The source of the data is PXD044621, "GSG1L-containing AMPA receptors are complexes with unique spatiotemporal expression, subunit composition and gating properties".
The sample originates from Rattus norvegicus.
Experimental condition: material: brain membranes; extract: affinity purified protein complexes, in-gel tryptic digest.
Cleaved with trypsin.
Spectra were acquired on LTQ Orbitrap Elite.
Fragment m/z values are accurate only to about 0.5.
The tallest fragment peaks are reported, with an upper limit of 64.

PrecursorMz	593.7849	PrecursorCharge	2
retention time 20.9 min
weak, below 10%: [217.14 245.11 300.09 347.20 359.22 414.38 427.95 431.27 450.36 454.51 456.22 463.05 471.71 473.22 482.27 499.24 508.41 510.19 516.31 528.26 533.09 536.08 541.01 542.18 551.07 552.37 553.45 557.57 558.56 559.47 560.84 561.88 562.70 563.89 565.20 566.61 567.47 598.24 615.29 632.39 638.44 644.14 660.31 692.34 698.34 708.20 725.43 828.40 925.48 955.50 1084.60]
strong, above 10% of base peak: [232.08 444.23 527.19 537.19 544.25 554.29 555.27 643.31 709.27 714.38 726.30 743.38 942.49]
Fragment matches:
y4 444.23
y6 643.31
b7-NH3 726.30
b7 743.38
y9 942.49
y5-NH3 555.27
b5 544.25
y7 714.38
y2 232.08
b5-NH3 527.19
y5-H2O 554.29
y10++ 537.19
y8 828.40
y9++ 471.71
b6-NH3 598.24
b4-NH3 456.22
b6 615.29
y9-NH3 925.48
b9 955.50
a2 217.14
b7-H2O 725.43
b4 473.22
b2 245.11
y6 13C 644.14
b3 359.22
y3 347.20
b5-NH3 13C 528.26
Sequence: IMNNAAQPDGR
Estimated probability: 99%
Modifications: none
Precursor error: -0.7 ppm
Bond coverage: 9 of 10
Species: Rattus norvegicus
Observed mass: 1185.555 Da